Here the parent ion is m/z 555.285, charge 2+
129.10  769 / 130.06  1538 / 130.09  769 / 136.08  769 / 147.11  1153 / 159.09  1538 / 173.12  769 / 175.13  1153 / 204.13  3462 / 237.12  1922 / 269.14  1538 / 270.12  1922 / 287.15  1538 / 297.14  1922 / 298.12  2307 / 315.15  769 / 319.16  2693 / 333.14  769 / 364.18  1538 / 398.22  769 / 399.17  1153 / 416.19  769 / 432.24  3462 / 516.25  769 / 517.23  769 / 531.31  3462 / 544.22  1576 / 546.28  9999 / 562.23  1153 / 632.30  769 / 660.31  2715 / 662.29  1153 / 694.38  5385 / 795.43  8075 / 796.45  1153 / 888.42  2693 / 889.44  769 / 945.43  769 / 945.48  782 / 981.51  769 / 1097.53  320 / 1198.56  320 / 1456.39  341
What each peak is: precursor-H2O 2+ (546.28), y7 (795.43), y6 (694.38), y2 (204.13), y4 (432.24), y5 (531.31), b5-H2O (660.31), y3 (319.16), b7-H2O (888.42), b2-NH3 (298.12), b2-H2O (297.14), imm. W (159.09), a2 (287.15), y1 (147.11), b3-NH3 (399.17), b4-NH3 (562.23), y1-H2O (129.10), imm. Y (136.08), b2 (315.15), y7 2+ (398.22), b3 (416.19), b8-H2O (945.43), y8 (981.51)
Candidate peptides:
#1 QWTYVIDGK: almost certain
Matched intensity: 74%

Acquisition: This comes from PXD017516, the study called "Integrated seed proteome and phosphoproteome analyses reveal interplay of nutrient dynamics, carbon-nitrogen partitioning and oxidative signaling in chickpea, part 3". The origin of the sample is Cicer arietinum. Phenol extraction with methanolic ammonium acetate precipitation, TFE-based in-solution trypsin digestion, TiO2 phosphopeptide enrichment; LC-MS/MS on TripleTOF 6600. Digestion protease: trypsin. Recorded on TripleTOF 6600.